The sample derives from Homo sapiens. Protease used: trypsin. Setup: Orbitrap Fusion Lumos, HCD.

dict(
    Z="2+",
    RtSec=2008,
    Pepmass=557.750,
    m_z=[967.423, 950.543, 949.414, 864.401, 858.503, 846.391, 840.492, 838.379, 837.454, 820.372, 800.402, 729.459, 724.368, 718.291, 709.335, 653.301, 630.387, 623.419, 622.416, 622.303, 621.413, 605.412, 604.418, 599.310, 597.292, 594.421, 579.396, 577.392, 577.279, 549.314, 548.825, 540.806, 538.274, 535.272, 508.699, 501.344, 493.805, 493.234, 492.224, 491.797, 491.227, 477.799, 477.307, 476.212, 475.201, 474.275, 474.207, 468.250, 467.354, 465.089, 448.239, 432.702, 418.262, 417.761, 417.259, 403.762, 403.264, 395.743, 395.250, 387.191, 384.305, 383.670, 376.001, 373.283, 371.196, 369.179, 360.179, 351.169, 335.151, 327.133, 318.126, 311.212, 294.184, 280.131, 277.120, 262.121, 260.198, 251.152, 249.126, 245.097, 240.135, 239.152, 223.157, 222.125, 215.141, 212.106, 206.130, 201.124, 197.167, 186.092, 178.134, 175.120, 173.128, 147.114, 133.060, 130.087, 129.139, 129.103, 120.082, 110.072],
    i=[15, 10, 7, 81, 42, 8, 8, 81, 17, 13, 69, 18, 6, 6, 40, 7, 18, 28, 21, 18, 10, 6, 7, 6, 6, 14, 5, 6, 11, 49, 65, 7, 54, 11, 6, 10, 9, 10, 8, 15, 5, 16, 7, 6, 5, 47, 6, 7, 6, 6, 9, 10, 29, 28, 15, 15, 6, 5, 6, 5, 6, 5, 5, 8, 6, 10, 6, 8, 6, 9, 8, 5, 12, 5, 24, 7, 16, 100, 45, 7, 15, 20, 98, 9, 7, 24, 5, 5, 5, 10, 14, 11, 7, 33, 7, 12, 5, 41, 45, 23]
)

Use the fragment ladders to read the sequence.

The 2+ precursor at m/z 557.750 corresponds to a neutral mass of 1113.485 Da.

The y ions, taken from the C-terminus, build up from water plus a proton (19.018):
y1 175.120: +156.102 = R
y2 335.151: +160.031 = C(+57.02)
y3 448.239: +113.088 = L/I
y4 535.272: +87.033 = S
y5 622.303: +87.031 = S
y6 709.335: +87.032 = S
y7 838.379: +129.044 = E
y8 967.423: +129.044 = E
Whole peptide (MH+) minus the last y ion: 147.07 = F

The matched peptide is FEESSSLC(+57.02)R, calculated mass 1113.476 Da. These steps cannot tell L from I.

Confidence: 99%
Labelled peaks:
imm. F	120.082
y1	175.120
a2	249.126
b2	277.120
y2-NH3	318.126
y2	335.151
y3	448.239
y4	535.272
y5	622.303
y6	709.335
y7-H2O	820.372
y7	838.379
y8-H2O	949.414
y8	967.423